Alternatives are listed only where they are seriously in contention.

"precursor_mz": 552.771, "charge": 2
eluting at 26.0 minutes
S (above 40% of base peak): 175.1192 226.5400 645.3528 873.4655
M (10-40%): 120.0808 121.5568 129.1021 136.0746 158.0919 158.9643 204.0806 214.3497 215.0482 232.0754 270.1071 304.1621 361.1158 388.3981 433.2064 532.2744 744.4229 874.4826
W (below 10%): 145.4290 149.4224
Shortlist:
- AC[+57.0215]EVIVEER, almost certain
Mods: carbamidomethylation on C2 | Formula: C45H77N13O17S | Explained intensity: 54% | Bonds covered: 7 of 8 | Protein: Helicase C-terminal domain-containing protein (FOMPIDRAFT_1142996, S8EI76) | Residues whose order the peaks leave open: A1-C2
Identified fragments:
158.0919 y1-NH3
175.1192 y1
204.0806 a2
232.0754 b2
304.1621 y2
361.1158 b3
433.2064 y3
532.2744 y4
645.3528 y5
744.4229 y6
873.4655 y7

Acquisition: Sample species: Fomitopsis pinicola. Proteins run briefly into SDS-PAGE, excised as a single band, trypsin digested; peptides analysed by LC-MS/MS on an Orbitrap (Q-Exactive HF / Exploris 480). Digestion: trypsin. Instrument of acquisition: Orbitrap Exploris 480.